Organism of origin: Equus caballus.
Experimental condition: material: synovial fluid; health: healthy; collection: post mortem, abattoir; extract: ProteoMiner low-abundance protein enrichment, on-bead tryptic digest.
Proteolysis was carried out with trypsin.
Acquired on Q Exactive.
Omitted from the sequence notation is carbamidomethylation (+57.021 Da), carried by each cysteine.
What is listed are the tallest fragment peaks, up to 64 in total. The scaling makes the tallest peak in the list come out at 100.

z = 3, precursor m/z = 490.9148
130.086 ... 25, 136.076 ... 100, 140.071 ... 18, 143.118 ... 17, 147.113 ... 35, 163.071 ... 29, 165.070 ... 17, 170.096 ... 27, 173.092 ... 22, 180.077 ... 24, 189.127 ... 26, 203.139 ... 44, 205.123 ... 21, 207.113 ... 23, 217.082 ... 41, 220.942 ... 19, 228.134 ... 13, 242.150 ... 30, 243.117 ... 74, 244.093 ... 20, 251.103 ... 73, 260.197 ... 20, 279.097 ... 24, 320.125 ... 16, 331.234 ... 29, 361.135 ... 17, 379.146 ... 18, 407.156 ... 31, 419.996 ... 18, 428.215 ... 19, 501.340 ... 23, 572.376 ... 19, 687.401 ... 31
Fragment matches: [(147.113, "y(1) +K"), (260.197, "y(2) +L"), (331.234, "y(3) +A"), (501.340, "y(5) +GL"), (572.376, "y(6) +A"), (687.401, "y(7) +D"), (279.097, "b(2) +DY"), (407.156, "b(4) +AG"), (130.086, "y(1)-NH3"), (251.103, "a(2)"), (228.134, "internal-AGV"), (242.150, "internal-AGL"), (244.093, "internal-DAG"), (136.076, "immonium Y")]
Peptide candidates:
  DYAGVFMDAGLALK - 99%
Mods: none; Chemical formula: C67H103N15O20S; Backbone bonds with an ion: 8 of 13; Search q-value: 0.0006; Source protein: Complement C3 (C3, A0A9L0RG95); Protein's organism: Equus caballus; Order taken from the database: D1-Y2, A3-G4, V5-M7, G10-L11